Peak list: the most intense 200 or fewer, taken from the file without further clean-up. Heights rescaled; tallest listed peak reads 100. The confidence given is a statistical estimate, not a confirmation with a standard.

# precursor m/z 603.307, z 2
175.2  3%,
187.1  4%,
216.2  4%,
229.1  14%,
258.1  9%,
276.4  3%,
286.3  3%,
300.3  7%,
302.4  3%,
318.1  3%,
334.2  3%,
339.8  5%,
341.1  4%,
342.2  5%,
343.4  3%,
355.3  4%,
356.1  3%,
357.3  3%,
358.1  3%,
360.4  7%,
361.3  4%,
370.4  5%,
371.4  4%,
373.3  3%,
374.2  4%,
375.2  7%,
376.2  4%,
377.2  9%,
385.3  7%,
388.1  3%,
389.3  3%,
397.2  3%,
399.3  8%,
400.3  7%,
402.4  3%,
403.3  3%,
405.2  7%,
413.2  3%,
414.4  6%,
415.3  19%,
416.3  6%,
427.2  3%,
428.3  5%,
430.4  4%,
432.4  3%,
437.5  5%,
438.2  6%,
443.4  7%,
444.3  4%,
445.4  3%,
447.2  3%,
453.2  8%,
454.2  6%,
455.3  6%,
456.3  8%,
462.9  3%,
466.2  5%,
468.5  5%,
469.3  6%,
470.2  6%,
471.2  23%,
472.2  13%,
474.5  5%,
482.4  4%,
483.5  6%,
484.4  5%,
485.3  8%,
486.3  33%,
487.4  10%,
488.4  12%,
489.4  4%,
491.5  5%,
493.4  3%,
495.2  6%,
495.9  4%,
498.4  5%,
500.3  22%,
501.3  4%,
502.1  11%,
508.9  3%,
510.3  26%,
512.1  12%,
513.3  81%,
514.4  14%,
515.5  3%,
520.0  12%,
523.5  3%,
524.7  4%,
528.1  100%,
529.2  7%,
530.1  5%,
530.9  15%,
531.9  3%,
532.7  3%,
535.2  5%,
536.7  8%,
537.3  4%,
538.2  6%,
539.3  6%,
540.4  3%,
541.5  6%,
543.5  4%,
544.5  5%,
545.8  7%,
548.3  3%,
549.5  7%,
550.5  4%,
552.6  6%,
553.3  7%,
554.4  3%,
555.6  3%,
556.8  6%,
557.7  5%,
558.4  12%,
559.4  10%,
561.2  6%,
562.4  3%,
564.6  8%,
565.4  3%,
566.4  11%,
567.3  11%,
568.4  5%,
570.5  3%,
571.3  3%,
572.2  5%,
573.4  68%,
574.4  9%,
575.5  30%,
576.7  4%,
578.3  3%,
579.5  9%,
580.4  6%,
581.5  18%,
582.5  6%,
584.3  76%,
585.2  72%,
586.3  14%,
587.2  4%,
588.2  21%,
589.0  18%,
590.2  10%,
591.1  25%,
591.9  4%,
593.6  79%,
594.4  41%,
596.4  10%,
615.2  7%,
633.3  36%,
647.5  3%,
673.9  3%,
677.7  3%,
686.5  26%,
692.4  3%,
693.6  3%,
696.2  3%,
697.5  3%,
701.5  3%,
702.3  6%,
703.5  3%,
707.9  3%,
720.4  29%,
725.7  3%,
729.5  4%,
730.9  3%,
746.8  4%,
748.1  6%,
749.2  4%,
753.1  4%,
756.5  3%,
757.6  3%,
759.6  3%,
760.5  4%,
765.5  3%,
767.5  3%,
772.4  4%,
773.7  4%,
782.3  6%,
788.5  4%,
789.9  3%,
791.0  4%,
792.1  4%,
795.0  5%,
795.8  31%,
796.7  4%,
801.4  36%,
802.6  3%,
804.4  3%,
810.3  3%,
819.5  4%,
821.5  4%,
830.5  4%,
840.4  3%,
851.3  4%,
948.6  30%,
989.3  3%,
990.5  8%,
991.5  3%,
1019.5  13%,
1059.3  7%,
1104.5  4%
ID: GEAFDLSPLEK [99%]
Modifications: none
Backbone bonds with an ion: 7 of 10
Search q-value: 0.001
Residues whose order the peaks leave open: G1-E2, L9-K11
Assigned peaks: [(389.3, "y3"), (486.3, "y4"), (573.4, "y5"), (686.5, "y6"), (801.4, "y7"), (948.6, "y8"), (1019.5, "y9"), (510.3, "y9(2+)"), (187.1, "b2"), (258.1, "b3"), (633.3, "b6"), (720.4, "b7"), (702.3, "b7-H2O"), (377.2, "a4"), (487.4, "y4 M+1"), (574.4, "y5 M+1"), (703.5, "b7-H2O M+1"), (802.6, "y7 M+1")]

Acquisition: Material from Bacteroides thetaiotaomicron was analysed. Protein cleavage by trypsin. Recorded on LTQ Orbitrap Classic. Fragment m/z values are accurate only to about 0.5.